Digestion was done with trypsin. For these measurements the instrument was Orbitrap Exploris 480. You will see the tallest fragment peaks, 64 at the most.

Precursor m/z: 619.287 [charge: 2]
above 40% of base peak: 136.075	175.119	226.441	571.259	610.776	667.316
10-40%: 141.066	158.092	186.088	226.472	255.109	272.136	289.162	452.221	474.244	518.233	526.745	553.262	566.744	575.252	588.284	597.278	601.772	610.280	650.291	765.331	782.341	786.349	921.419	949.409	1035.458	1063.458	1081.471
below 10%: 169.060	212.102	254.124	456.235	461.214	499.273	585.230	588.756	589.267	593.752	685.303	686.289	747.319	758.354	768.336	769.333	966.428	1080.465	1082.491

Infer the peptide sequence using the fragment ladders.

Given a precursor m/z of 619.287 and a charge of 2+, the neutral mass equals 1236.559 Da.

The y ions, taken from the C-terminus, build up from water plus a proton (19.018):
y1 175.119: +156.101 = R
y2 289.162: +114.043 = N
y3 452.221: +163.059 = Y
y5 667.316: +215.095 = a gap, perhaps N + T, or Q + S
y6 782.341: +115.025 = D
Last y ion to whole peptide (MH+): 455.23 = an unread stretch

b ladder as read from the N-terminus, with a proton (1.007) as the base:
b2 186.088: +185.081 = a gap, perhaps A + N, or G + Q
b4 456.235: +270.147 = a gap, perhaps N + R
b5 571.259: +115.024 = D
b6 685.303: +114.044 = N
b7 786.349: +101.046 = T
b8 949.409: +163.060 = Y
b9 1063.458: +114.049 = N
The whole peptide (MH+ - H2O) lies 156.10 above the last b ion, matching R

Putting the steps together: (185.081 Da)(270.147 Da)DNTYNR. This is not a full sequence.

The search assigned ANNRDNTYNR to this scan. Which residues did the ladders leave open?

Gap 185.081 -> AN (185.080)
Gap 270.147 -> NR (270.144)
The whole peptide comes to 1236.560 Da, against 1236.559 measured.

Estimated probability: 99%
Peak annotations:
m/z 136.075: imm Y
m/z 158.092: a2
m/z 169.060: b2-NH3
m/z 175.119: y1
m/z 186.088: b2
m/z 272.136: a3
m/z 289.162: y2
m/z 452.221: y3
m/z 456.235: b4
m/z 461.214: y7-NH3(2+)
m/z 518.233: y8-NH3(2+)
m/z 526.745: y8(2+)
m/z 571.259: b5
m/z 575.252: y9-NH3(2+)
m/z 610.280: p-H2O(2+)
m/z 610.776: p-NH3(2+)
m/z 650.291: y5-NH3
m/z 667.316: y5
m/z 685.303: b6
m/z 758.354: a7
m/z 768.336: b7-H2O
m/z 769.333: b7-NH3
m/z 782.341: y6
m/z 786.349: b7
m/z 921.419: y7-NH3
m/z 949.409: b8
m/z 1035.458: y8-NH3
m/z 1063.458: b9